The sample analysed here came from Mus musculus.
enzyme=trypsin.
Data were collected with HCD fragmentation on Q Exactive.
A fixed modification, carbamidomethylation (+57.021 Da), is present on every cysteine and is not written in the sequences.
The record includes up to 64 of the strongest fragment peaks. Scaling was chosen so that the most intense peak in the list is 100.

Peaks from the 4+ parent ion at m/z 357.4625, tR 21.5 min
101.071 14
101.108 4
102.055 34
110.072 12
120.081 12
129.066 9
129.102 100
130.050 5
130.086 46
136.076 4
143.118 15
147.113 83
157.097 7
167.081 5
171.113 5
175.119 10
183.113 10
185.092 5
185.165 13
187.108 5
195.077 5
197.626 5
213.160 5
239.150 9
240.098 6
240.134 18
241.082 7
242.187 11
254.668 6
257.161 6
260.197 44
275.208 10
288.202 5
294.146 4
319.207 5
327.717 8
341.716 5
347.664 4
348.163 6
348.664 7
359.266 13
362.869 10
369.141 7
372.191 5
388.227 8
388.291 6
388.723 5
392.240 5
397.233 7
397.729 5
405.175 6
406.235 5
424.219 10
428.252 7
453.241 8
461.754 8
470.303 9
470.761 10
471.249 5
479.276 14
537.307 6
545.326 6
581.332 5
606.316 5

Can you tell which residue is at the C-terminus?
It is lysine (K).

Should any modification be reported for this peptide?
No reportable modification.

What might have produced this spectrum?
KQKPSLEEQVIK
Probability: 0.99

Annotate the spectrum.
101.071 imm Q | 101.108 a1 | 102.055 imm E | 120.081 b2-H2O++ | 129.102 y1-H2O | 130.086 y1-NH3 | 147.113 y1 | 239.150 b2-H2O | 240.134 b2-NH3 | 242.187 y2-H2O | 257.161 b2 | 260.197 y2 | 341.716 b6++ | 359.266 y3 | 397.233 b7-H2O++ | 406.235 b7++ | 461.754 b8-H2O++ | 470.761 b8++

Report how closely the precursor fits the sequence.
The calculated m/z is 357.4621, so the error is +1.2 ppm.

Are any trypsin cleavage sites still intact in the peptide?
1; cleavage was missed after K1.

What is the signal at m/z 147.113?
Ion: y1. m/z: 147.113. Corresponds to the last residue (K), charge 1+.

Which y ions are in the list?
y1, y2 and y3.